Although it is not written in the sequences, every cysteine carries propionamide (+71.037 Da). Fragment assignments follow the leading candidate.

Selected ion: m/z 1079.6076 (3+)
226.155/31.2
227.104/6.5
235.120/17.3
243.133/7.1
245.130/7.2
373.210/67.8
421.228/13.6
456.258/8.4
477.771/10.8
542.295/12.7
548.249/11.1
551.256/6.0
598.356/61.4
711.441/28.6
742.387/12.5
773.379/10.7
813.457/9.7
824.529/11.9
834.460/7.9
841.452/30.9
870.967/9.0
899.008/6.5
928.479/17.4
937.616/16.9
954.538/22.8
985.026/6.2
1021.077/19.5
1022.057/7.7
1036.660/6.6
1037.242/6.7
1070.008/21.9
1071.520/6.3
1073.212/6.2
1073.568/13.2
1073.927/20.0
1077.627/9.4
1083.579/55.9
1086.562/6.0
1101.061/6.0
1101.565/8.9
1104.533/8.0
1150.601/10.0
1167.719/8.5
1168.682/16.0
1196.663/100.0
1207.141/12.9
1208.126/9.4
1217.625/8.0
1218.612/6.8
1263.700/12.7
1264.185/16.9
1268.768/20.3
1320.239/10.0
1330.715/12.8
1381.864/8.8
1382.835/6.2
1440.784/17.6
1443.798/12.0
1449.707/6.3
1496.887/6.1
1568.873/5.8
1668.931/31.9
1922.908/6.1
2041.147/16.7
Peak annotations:
373.210: y(3)
598.356: y(5)
711.441: y(6)
824.529: y(7)
937.616: y(8)
1167.719: y(10)
1268.768: y(11)
1381.864: y(12)
1496.887: y(13)
1668.931: y(15)
899.008: y(16)++
2041.147: y(18)
1021.077: y(18)++
1077.627: y(19)++
456.258: b(4)
742.387: b(7)
841.452: b(8)
421.228: b(8)++
954.538: b(9)
477.771: b(9)++
1083.579: b(10)
542.295: b(10)++
1196.663: b(11)
1440.784: b(13)
1568.873: b(14)
813.457: b(15)++
870.967: b(16)++
928.479: b(17)++
985.026: b(18)++
1101.061: b(20)++
1150.601: b(21)++
1207.141: b(22)++
1263.700: b(23)++
1320.239: b(24)++
1073.927: p-NH3+++
226.155: internal PK
227.104: internal PE
243.133: internal LE
245.130: internal PF
1101.565: b(20)++ iso1
Best candidate: RVAEGTQVLELPFKGDDITMVLILPKPEK [tentative] or RVAEGTQVIELPFKGDDITMVLILPKPEK [tentative]
These differ only by I and L, which have the same mass.
Observed mass: 3235.801 Da

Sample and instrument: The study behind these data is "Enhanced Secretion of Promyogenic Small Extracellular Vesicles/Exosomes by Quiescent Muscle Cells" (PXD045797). Species: Mus musculus. Digestion enzyme: trypsin. Instrument: Orbitrap Exploris 240 (fragmentation by HCD).